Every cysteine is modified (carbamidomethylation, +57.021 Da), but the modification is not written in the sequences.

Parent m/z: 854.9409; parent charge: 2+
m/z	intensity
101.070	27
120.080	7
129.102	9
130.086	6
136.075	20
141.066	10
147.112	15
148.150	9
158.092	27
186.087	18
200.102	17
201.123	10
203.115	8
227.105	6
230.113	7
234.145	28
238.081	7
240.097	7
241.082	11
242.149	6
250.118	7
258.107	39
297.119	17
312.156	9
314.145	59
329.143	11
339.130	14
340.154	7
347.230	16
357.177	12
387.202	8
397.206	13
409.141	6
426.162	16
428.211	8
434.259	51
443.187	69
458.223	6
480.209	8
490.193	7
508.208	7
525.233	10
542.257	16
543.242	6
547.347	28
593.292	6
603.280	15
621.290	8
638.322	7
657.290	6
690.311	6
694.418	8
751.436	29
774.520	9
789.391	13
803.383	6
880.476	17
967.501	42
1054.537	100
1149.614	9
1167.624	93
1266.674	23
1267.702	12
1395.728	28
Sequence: NAQEVLSSEGFLSLSK
Probability correct: 99%
Other possibilities: none
Mods: none
Monoisotopic mass: 1707.8679 Da
Precursor error: -0.4 ppm
Backbone bonds with an ion: 14 of 15
Order not shown by the fragments: N1-A2
Peak annotations: {"immonium Q": 101.070, "immonium F": 120.080, "y1-H2O": 129.102, "y1-NH3": 130.086, "y1": 147.112, "a2": 158.092, "b2": 186.087, "int(AQ)": 200.102, "int(LS)": 201.123, "int(QE-CO)": 230.113, "y2": 234.145, "int(QE-H2O)": 240.097, "int(QE)": 258.107, "b3-NH3": 297.119, "b3": 314.145, "int(AQE)": 329.143, "y3": 347.230, "int(QEV)": 357.177, "b4-NH3": 426.162, "int(AQEV)": 428.211, "y4": 434.259, "b4": 443.187, "b5-NH3": 525.233, "b5": 542.257, "y5": 547.347, "b6-NH3": 638.322, "y6": 694.418, "y7": 751.436, "y15-NH3++": 789.391, "y8": 880.476, "y9": 967.501, "y10": 1054.537, "y11-H2O": 1149.614, "y11": 1167.624, "y12": 1266.674, "y13": 1395.728}

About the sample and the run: Enzyme: trypsin. Acquisition was done on Orbitrap Fusion Lumos.